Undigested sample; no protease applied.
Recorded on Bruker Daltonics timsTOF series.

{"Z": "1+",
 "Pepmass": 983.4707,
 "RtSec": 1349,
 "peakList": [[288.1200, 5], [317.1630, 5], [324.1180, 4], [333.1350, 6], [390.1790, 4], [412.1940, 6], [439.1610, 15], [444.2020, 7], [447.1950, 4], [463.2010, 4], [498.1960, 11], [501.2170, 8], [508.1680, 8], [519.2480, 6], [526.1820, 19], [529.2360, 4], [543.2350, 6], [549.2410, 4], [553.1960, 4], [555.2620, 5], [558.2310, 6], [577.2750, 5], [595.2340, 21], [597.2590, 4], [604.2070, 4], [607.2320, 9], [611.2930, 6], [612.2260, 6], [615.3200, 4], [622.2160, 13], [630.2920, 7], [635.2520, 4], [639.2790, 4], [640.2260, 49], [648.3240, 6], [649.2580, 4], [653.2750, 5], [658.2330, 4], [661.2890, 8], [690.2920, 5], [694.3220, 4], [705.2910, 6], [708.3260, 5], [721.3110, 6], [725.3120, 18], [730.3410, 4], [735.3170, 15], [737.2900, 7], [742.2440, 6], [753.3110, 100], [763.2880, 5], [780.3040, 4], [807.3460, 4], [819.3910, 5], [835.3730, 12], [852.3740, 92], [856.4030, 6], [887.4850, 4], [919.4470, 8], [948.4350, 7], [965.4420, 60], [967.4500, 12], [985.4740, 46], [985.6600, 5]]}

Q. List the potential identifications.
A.
1. DHADSNIVI (0.99)

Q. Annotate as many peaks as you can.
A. b4 at 439.16 | a5 at 498.20 | b5-H2O at 508.17 | b5 at 526.18 | a6 at 612.23 | b6-H2O at 622.22 | b6 at 640.23 | a7 at 725.31 | b7 at 753.31 | b8 at 852.37 | precursor-H2O at 965.44